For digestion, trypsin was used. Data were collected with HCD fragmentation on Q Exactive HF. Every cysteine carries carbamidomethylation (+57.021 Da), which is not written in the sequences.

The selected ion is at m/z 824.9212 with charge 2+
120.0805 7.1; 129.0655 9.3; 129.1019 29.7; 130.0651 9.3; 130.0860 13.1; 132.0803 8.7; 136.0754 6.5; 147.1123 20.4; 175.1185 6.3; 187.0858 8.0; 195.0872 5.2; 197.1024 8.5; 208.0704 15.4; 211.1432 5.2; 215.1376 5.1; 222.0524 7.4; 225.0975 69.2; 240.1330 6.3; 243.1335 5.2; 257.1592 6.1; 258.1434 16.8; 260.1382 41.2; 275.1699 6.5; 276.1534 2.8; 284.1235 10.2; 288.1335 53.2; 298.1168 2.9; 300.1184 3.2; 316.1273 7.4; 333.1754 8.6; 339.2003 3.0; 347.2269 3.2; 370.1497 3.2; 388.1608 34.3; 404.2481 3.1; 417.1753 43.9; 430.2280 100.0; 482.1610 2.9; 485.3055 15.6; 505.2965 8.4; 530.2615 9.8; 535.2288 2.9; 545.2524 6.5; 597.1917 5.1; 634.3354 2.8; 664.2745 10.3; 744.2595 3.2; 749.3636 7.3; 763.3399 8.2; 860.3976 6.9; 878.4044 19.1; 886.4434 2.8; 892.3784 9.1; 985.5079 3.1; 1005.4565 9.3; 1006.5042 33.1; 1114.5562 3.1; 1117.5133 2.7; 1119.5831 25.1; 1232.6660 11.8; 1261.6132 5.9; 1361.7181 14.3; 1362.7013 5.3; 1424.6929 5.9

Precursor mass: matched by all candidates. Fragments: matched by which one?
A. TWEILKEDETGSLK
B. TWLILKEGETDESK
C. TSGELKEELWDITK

Answer: A (TWEILKEDETGSLK). Count of matched b and y ions: 14 for A, 3 for B and 1 for C.

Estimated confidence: firm
Assigned peaks:
147.1123  y1
347.2269  y3
404.2481  y4
505.2965  y5
634.3354  y6
749.3636  y7
878.4044  y8
1006.5042  y9
1119.5831  y10
1232.6660  y11
1361.7181  y12
288.1335  b2
417.1753  b3
530.2615  b4
129.1019  y1-H2O
130.0860  y1-NH3
860.3976  y8-H2O
260.1382  a2
240.1330  internal GSL-H2O
258.1434  internal GSL